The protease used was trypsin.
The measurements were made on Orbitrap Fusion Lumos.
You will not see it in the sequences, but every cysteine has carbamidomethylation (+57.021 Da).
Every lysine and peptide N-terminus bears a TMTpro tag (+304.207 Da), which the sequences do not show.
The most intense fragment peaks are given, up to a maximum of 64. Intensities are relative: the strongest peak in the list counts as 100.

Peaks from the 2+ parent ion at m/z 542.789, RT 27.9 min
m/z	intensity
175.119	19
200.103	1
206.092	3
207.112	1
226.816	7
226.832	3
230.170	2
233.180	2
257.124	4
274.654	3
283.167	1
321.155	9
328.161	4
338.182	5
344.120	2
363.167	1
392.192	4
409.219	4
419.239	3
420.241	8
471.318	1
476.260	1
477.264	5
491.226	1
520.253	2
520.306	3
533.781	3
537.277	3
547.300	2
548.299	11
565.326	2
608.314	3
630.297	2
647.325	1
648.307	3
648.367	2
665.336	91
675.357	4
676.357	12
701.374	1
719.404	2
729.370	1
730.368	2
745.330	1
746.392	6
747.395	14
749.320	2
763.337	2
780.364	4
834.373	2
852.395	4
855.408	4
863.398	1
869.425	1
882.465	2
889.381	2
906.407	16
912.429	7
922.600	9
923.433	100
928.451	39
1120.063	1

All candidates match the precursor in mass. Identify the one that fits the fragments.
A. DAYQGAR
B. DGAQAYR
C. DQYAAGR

B. Matches (b and y ions) = 3 for A, 11 for B and 5 for C.

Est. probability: 0.99
Matched peaks: 175.12 (y1), 200.10 (int AQ), 257.12 (int GAQ), 321.16 (y2-NH3), 328.16 (int GAQA), 338.18 (y2), 363.17 (int QAY), 392.19 (y3-NH3), 409.22 (y3), 420.24 (b1), 477.26 (b2), 520.25 (y4-NH3), 520.31 (a3), 533.78 (precursor-H2O^2), 537.28 (y4), 548.30 (b3), 608.31 (y5), 648.31 (y6-NH3), 648.37 (a4), 665.34 (y6), 676.36 (b4), 719.40 (a5), 730.37 (b5-NH3), 747.40 (b5)